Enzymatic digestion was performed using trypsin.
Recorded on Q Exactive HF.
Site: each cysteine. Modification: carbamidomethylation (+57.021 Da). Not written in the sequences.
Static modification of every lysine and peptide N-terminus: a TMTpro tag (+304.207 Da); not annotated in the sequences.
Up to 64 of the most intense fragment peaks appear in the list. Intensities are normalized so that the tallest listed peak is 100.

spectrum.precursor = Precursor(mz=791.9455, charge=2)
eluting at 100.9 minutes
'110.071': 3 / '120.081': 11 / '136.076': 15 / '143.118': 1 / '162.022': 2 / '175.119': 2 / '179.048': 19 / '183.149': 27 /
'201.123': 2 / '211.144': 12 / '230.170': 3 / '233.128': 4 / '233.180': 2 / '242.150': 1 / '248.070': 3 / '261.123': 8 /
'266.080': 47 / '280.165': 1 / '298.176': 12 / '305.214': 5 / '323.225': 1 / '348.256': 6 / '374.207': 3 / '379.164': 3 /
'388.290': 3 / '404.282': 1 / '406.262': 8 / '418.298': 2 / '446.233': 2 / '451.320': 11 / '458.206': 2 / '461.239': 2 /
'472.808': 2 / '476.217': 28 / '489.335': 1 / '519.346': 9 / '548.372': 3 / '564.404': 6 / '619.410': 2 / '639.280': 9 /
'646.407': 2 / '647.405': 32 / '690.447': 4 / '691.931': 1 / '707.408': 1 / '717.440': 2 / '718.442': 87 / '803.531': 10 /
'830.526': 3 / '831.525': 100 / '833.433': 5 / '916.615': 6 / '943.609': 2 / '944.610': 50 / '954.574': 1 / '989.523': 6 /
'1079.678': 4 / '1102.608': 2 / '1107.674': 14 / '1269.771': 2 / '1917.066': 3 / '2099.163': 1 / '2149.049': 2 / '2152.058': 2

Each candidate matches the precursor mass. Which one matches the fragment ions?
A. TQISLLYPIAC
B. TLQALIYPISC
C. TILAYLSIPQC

B, peptide TLQALIYPISC. Ion types: b and y; matched: 3 for A, 12 for B and 3 for C.

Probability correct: 99%
Peak labels:
136.08,imm(Y)
179.05,y1
183.15,internal PI-CO
201.12,internal IS
211.14,internal PI
233.13,internal YP-CO
242.15,internal LQ
248.07,y2-H2O
261.12,internal YP
266.08,y2
280.17,internal PIS-H2O
298.18,internal PIS
305.21,whole tag
374.21,internal IYP
379.16,y3
406.26,b1
458.21,y4-H2O
461.24,internal YPIS
476.22,y4
519.35,b2
619.41,a3
639.28,y5
647.41,b3
690.45,a4
718.44,b4
803.53,a5
831.53,b5
916.62,a6
944.61,b6
1079.68,a7
1107.67,b7